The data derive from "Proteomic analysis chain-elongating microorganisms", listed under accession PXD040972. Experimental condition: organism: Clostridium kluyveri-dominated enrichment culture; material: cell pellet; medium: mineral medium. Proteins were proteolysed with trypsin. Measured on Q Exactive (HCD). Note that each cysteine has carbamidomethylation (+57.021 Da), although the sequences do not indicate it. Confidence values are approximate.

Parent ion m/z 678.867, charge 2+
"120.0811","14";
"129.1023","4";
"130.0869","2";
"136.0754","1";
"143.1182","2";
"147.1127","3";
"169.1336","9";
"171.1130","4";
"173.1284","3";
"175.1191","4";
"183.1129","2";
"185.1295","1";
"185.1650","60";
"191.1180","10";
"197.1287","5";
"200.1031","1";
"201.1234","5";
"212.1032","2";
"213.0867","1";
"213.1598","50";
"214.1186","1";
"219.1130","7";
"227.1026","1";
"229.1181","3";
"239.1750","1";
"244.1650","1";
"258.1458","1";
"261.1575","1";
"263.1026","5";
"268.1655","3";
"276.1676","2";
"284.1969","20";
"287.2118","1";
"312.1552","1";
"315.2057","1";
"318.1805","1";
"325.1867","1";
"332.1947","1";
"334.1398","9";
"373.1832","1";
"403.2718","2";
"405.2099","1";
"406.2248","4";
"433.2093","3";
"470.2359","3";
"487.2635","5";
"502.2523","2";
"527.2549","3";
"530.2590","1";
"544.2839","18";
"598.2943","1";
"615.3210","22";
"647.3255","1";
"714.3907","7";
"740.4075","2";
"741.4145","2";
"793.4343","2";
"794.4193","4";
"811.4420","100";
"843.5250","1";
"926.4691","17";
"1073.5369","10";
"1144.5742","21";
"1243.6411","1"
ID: IVAFDPVAGPNTR - 99%
PTMs: none; Calculated mass: 1355.7197 Da; Matched intensity: 90%; Bonds covered: 11 of 12; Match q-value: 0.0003; Observed mass: 1355.719 Da
Ion assignments: y1 175.1191; y2 276.1676; y4 487.2635; y5 544.2839; y6 615.3210; y7 714.3907; y8 811.4420; y8(2+) 406.2248; y9 926.4691; y10 1073.5369; y11 1144.5742; y12 1243.6411; b2 213.1598; b3 284.1969; y3-NH3 373.1832; y4-NH3 470.2359; y5-NH3 527.2549; y6-NH3 598.2943; y8-H2O 793.4343; y8-NH3 794.4193; a2 185.1650; internal VA-CO 143.1182; internal PV-CO 169.1336; internal VA 171.1130; internal AF-CO 191.1180; internal PV 197.1287; internal PN 212.1032; internal DP 213.0867; internal AF 219.1130; internal FD 263.1026; internal PVA 268.1655; internal DPV 312.1552; internal VAF 318.1805; internal PVAG 325.1867; internal AFD 334.1398; internal VAFD 433.2093; imm(F) 120.0811